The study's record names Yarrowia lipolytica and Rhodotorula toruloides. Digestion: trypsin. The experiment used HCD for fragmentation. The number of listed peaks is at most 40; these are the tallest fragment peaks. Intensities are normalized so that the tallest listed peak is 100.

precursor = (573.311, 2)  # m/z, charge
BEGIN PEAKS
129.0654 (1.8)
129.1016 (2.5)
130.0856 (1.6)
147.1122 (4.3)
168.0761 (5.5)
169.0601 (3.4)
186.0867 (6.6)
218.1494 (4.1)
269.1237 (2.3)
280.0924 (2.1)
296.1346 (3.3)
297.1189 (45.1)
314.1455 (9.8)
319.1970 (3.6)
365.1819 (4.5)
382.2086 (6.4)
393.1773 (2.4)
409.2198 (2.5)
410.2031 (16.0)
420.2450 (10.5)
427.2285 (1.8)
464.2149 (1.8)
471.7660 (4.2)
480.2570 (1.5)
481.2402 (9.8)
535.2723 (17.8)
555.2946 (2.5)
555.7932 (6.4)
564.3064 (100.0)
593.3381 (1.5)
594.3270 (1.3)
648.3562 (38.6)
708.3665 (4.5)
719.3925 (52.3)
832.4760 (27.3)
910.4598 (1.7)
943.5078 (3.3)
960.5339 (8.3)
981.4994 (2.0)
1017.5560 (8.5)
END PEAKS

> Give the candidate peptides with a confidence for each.
1. QGQLALDTTAK: very high

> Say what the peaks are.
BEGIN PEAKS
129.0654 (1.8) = n/a
129.1016 (2.5) = y1-H2O
130.0856 (1.6) = y1-NH3
147.1122 (4.3) = y1
168.0761 (5.5) = b2-H2O
169.0601 (3.4) = b2-NH3
186.0867 (6.6) = b2
218.1494 (4.1) = y2
269.1237 (2.3) = n/a
280.0924 (2.1) = n/a
296.1346 (3.3) = b3-H2O
297.1189 (45.1) = b3-NH3
314.1455 (9.8) = b3
319.1970 (3.6) = y3
365.1819 (4.5) = n/a
382.2086 (6.4) = n/a
393.1773 (2.4) = n/a
409.2198 (2.5) = b4-H2O
410.2031 (16.0) = b4-NH3
420.2450 (10.5) = y4
427.2285 (1.8) = b4
464.2149 (1.8) = n/a
471.7660 (4.2) = y9-H2O²⁺
480.2570 (1.5) = b5-H2O
481.2402 (9.8) = b5-NH3
535.2723 (17.8) = y5
555.2946 (2.5) = n/a
555.7932 (6.4) = n/a
564.3064 (100.0) = precursor-H2O²⁺
593.3381 (1.5) = b6-H2O
594.3270 (1.3) = b6-NH3
648.3562 (38.6) = y6
708.3665 (4.5) = b7-H2O
719.3925 (52.3) = y7
832.4760 (27.3) = y8
910.4598 (1.7) = b9-H2O
943.5078 (3.3) = y9-NH3
960.5339 (8.3) = y9
981.4994 (2.0) = b10-H2O
1017.5560 (8.5) = y10
END PEAKS

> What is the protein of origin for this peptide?
Aminopeptidase (RHTO0S_03e05908g, A0A061AS54, Rhodotorula toruloides), residues 293 to 303; number of other genes with the same peptide: 2.

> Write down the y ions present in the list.
y1, y2, y3, y4, y5, y6, y7, y8, y9 and y10.